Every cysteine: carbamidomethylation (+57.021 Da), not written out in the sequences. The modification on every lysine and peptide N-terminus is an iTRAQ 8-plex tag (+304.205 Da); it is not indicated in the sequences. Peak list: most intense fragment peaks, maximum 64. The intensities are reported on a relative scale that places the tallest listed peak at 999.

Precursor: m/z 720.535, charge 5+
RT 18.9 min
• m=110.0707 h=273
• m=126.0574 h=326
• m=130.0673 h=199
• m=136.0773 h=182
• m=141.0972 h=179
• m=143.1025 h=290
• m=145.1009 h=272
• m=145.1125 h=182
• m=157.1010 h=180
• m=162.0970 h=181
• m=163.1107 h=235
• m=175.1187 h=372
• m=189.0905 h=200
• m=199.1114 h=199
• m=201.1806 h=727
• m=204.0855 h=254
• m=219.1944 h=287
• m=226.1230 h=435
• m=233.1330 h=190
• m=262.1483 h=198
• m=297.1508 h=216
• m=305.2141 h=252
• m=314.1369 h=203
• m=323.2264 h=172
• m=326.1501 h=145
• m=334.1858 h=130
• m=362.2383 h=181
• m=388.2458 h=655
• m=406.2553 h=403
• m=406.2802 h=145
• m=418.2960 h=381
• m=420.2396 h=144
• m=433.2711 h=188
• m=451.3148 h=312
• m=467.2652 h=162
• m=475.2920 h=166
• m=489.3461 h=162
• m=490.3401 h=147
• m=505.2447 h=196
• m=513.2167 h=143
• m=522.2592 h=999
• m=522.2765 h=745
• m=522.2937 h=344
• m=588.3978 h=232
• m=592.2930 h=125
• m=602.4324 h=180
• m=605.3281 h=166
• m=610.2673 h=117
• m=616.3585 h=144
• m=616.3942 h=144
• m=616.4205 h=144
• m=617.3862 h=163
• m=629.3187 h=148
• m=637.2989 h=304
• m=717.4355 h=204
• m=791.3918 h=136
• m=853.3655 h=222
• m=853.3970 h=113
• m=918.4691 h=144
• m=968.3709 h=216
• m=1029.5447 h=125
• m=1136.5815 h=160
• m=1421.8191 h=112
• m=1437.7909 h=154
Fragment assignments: 136.08 is imm. Y | 175.12 is y1 | 262.15 is y2 | 406.26 is b1 | 505.24 is y4-NH3 | 522.26 is y4 | 588.40 is a3 | 616.39 is b3 | 637.30 is y5 | 853.37 is y7
Proposed peptide: TPIPESPQADTPQTTSGTSSETLDSEDPYSR
Chance of being right: 0.60
Competing matches: none
Neutral mass: 3597.639 Da

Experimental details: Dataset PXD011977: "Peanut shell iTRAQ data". Source species: Arachis hypogaea. Experimental condition: run type: fraction series; material: shell; extract: high-pH reversed-phase peptide fraction; itraq channels: mixed treatment conditions. The protein sample was treated with trypsin for digestion. Acquisition instrument: TripleTOF 5600.